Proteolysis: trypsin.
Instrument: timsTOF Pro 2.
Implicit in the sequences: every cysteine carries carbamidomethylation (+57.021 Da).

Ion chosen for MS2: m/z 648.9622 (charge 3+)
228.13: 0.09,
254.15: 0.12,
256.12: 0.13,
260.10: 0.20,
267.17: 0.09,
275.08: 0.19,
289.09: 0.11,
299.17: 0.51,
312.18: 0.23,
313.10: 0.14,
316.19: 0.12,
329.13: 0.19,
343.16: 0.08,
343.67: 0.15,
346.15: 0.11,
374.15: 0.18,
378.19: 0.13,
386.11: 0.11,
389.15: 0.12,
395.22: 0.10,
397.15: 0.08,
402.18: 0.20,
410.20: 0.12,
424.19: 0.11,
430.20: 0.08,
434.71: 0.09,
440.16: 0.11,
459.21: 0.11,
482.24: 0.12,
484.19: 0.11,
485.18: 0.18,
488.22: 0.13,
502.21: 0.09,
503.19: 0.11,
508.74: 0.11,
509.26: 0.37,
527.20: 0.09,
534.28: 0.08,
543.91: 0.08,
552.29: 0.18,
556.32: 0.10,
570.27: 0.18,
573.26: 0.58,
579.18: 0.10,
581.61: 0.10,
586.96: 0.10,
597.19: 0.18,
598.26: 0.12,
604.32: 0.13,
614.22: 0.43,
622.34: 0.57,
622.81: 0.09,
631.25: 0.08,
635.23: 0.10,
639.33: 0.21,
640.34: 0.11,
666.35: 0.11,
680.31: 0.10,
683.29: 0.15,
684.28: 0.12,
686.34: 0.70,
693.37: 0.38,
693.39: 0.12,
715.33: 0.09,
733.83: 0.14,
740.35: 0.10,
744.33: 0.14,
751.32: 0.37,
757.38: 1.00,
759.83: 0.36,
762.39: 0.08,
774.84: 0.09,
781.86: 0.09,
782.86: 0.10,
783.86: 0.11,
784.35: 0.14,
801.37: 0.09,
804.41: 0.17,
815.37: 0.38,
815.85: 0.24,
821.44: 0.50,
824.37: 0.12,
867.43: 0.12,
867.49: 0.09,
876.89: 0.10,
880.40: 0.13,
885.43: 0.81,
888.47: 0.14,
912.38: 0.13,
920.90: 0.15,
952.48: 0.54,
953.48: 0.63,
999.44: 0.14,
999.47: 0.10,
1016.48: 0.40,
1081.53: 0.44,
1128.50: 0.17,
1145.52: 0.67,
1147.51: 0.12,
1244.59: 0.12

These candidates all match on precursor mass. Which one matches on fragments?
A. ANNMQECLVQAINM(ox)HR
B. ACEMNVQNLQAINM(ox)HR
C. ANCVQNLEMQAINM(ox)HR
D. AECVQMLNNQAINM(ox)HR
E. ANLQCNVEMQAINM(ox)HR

E
The number of matched b and y ions is 8 for A, 7 for B, 11 for C, 8 for D and 15 for E.

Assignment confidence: 99%
Marked peaks: 757.38 (y6), 885.43 (y7), 686.34 (y5), 1145.52 (y9), 953.48 (y8-CH4SO 13C), 573.26 (y4), 622.34 (y5-CH4SO), 952.48 (y8-CH4SO), 299.17 (b3), 821.44 (y7-CH4SO), 1016.48 (y8), 509.26 (y4-CH4SO), 751.32 (y12-NH3^2), 759.83 (y12^2), 312.18 (y2), 402.18 (internal-LQC), 374.15 (internal-CNV), 1128.50 (y9-NH3), 343.67 (y5^2), 683.29 (b6-H2O), 999.44 (y8-NH3), 488.22 (internal-VEMQ), 880.40 (y14^2), 912.38 (b8-NH3), 389.15 (internal-EMQ), 410.20 (b4-NH3), 684.28 (b6-NH3), 1244.59 (y10), 503.19 (internal-CNVE), 459.21 (y3), 508.74 (y8^2), 740.35 (y6-NH3), 876.89 (b15-H2O^2), 434.71 (y7-NH3^2), 502.21 (internal-QCNV), 622.81 (y10^2), 343.16 (internal-NVE)